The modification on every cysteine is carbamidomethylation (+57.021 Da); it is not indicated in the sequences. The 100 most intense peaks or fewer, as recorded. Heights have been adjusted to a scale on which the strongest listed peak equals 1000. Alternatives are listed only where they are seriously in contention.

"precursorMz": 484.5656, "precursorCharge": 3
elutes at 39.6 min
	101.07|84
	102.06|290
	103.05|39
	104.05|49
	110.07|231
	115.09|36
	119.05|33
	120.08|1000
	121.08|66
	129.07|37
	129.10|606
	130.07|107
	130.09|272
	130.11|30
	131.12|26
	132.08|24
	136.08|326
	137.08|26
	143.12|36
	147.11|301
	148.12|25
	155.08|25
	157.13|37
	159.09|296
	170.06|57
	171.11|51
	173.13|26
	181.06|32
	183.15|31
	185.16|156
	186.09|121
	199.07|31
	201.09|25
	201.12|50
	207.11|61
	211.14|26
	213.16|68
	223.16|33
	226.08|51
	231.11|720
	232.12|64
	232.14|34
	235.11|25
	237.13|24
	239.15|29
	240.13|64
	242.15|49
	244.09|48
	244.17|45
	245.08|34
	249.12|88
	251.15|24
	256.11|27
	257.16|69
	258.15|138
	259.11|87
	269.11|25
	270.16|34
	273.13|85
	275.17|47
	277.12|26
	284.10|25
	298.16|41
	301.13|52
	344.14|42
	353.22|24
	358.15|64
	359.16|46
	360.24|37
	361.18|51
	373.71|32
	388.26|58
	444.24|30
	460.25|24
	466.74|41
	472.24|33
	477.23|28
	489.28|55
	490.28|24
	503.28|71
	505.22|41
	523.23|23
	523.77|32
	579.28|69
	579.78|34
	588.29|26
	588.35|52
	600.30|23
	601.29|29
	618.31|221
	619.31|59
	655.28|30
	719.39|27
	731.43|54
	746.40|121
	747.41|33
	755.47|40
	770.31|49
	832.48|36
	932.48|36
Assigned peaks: 147.11 [y1], 275.17 [y2], 388.26 [y3], 503.28 [y4], 618.31 [y5], 746.40 [y6], 373.71 [y6++], 932.48 [y7], 466.74 [y7++], 523.77 [y8++], 588.29 [y9++], 277.12 [b2], 129.10 [y1-H2O], 130.09 [y1-NH3], 257.16 [y2-H2O], 258.15 [y2-NH3], 600.30 [y5-H2O], 601.29 [y5-NH3], 579.28 [y9-H2O++], 259.11 [b2-H2O], 102.06 [a1], 249.12 [a2], 226.08 [internal-EN-H2O], 242.15 [internal-LQ], 244.09 [internal-EN], 273.13 [internal-NW-CO], 301.13 [internal-NW], 344.14 [internal-DDL], 359.16 [internal-KDD], 472.24 [internal-KDDL], 101.07 [Imm-Q], 120.08 [Imm-F], 159.09 [Imm-W], 121.08 [Imm-F 13C], 130.11 [y1-H2O 13C], 148.12 [y1 13C], 579.78 [y9-H2O++ 13C], 619.31 [y5 13C], 747.41 [y6 13C]
Hits:
1. EFENWKDDLQK, 99%
PTMs: none
Calculated mass: 1450.6729 Da
Error: +1.5 ppm
Cleavages seen: 9 of 10
Order not shown by the fragments: E1-F2

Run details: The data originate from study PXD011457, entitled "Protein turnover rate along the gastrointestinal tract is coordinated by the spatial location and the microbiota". Biological source: Mus musculus. Conditions of this sample: fraction: SAX fraction pH 3. The proteins underwent trypsin digestion. Fragmented by HCD.